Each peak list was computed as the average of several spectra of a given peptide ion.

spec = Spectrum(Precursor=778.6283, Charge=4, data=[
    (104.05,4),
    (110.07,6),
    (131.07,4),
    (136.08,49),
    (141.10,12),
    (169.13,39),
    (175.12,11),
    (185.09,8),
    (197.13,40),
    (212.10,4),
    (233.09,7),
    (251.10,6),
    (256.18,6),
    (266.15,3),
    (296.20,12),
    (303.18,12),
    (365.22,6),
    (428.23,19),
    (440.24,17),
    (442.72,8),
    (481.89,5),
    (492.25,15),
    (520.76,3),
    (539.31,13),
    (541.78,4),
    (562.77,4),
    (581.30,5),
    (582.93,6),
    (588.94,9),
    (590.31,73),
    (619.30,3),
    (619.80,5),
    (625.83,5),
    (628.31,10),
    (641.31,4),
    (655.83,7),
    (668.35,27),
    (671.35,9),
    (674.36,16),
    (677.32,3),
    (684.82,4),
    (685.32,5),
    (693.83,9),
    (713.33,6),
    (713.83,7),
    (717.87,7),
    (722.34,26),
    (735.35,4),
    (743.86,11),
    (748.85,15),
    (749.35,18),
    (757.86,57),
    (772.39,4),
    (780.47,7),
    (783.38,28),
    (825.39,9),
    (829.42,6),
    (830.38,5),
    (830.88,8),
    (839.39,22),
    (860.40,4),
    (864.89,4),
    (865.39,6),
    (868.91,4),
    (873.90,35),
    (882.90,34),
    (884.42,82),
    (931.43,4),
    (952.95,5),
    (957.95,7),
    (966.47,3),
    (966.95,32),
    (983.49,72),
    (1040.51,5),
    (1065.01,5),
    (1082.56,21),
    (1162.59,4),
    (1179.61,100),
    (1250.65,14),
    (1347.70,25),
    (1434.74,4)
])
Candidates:
  RVGDKDTGPNTGGMGAYSPAPVVTDEVHQR [firm]
Modified residues: none
Chemical formula: C130H207N41O46S
Theoretical neutral mass: 3110.4840 Da
Share of listed intensity explained: 93%
Bonds covered: 23 of 29
Residues whose order the peaks leave open: R1-V2, G3-D4, K5-D6, P9-N10, T11-G13
Fragment ions:
175.12	y1+
303.18	y2+
440.24	y3+
539.31	y4+
668.35	y5+
783.38	y6+
884.42	y7+
442.72	y7++
983.49	y8+
492.25	y8++
1082.56	y9+
541.78	y9++
1179.61	y10+
590.31	y10++
1250.65	y11+
625.83	y11++
1347.70	y12+
674.36	y12++
1434.74	y13+
717.87	y13++
256.18	b2+
428.23	b4+
671.35	b6+
772.39	b7+
829.42	b8+
1040.51	b10+
520.76	b10++
628.31	b13++
693.83	b14++
722.34	b15++
481.89	b15+++
757.86	b16++
839.39	b17++
882.90	b18++
588.94	b18+++
931.43	b19++
966.95	b20++
677.32	b21+++
1065.01	b22++
966.47	y8-NH3+
1162.59	y10-NH3+
581.30	y10-H2O++
562.77	b11-NH3++
619.30	b13-H2O++
619.80	b13-NH3++
684.82	b14-H2O++
685.32	b14-NH3++
713.33	b15-H2O++
713.83	b15-NH3++
748.85	b16-H2O++
749.35	b16-NH3++
830.38	b17-H2O++
830.88	b17-NH3++
873.90	b18-H2O++
957.95	b20-H2O++
169.13	int(PV-CO)
185.09	int(SP)
197.13	int(PV)
212.10	int(PN)
233.09	int(YS-H2O)
251.10	int(YS)
266.15	int(PAP)
296.20	int(PVV)
365.22	int(PAPV)
641.31	int(PVVTDE)
104.05	immonium M
110.07	immonium H
136.08	immonium Y

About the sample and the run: The material is from Escherichia coli. Precursors were fragmented using HCD.